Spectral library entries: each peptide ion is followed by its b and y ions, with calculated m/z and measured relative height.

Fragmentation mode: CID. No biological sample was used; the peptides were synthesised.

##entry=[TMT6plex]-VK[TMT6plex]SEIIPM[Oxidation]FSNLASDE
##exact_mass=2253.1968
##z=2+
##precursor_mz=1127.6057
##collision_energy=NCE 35
m/z	I(rel)	annotation
534.241	2	y5
648.284	2	y6
686.497	10	b2
735.316	3	y7
760.452	36	b9 2+
773.529	4	b3
803.968	5	b10 2+
860.989	24	b11 2+
882.384	4	y8
902.571	39	b4
917.531	44	b12 2+
953.050	27	b13 2+
963.490	2	y15 2+
996.566	11	b14 2+
1015.655	100	b5
1029.419	2	y9
1054.079	50	b15 2+
1128.739	27	b6
1225.792	5	b7
1239.556	6	y11
1372.827	5	b8
1519.896	4	b9
1568.715	1	y14
1606.928	3	b10
1720.971	1	b11

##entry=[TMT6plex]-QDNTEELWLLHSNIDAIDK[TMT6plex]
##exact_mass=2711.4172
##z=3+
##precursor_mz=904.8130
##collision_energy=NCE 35
m/z	I(rel)	annotation
358.229	3	b1
376.276	53	y1
452.271	3	y6 2+
473.256	23	b2
491.303	23	y2
587.299	4	b3
604.387	21	y3
621.338	28	y9 2+
675.424	63	y4
677.880	10	y10 2+
688.346	5	b4
734.422	9	y11 2+
790.451	78	y5
804.915	55	b11 2+
817.389	13	b5
827.462	6	y12 2+
848.431	52	b12 2+
884.004	12	y13 2+
905.452	2	b13 2+
946.432	43	b6
948.525	9	y14 2+
961.994	63	b14 2+
1017.578	42	y7
1019.508	84	b15 2+
1055.026	34	b16 2+
1059.516	96	b7
1063.570	2	y16 2+
1104.610	100	y8
1111.568	32	b17 2+
1120.592	20	y17 2+
1169.082	73	b18 2+
1178.105	8	y18 2+
1241.669	55	y9
1245.595	33	b8
1354.753	14	y10
1358.679	40	b9
1467.837	4	y11
1471.763	68	b10
1608.822	1	b11

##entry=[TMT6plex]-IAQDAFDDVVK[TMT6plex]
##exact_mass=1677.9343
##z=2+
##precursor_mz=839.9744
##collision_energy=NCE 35
m/z	I(rel)	annotation
343.254	21	b1
376.276	39	y1
414.291	10	b2
475.344	15	y2
476.271	2	y6 2+
542.350	17	b3
574.413	70	y3
657.377	100	b4
689.440	61	y4
728.414	15	b5
804.466	14	y5
875.482	11	b6
951.535	14	y6
990.509	63	b7
1022.572	74	y7
1105.536	75	b8
1137.599	20	y8
1204.605	14	b9
1265.657	10	y9
1303.673	30	b10
1336.695	38	y10

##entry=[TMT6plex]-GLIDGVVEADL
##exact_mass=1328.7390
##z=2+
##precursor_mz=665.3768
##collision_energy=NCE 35
m/z	I(rel)	annotation
247.129	8	y2
318.166	7	y3
400.276	3	b2
447.209	21	y4
513.360	11	b3
546.277	36	y5
628.387	6	b4
685.408	2	b5
702.367	2	y7
784.477	100	b6
817.394	6	y8
883.545	60	b7
930.478	1	y9
1012.588	20	b8
1043.562	2	y10
1083.625	16	b9
1198.652	13	b10

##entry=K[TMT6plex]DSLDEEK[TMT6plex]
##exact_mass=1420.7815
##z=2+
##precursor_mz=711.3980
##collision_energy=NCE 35
m/z	I(rel)	annotation
375.198	2	y4 2+
376.276	100	y1
459.243	2	b6 2+
473.292	25	b2
475.256	4	y6 2+
505.318	1	y2
523.764	5	b7 2+
532.769	1	y7 2+
560.324	11	b3
634.361	8	y3
673.408	4	b4
749.388	1	y4
788.435	13	b5
949.504	12	y6
1046.520	60	b7
1064.531	6	y7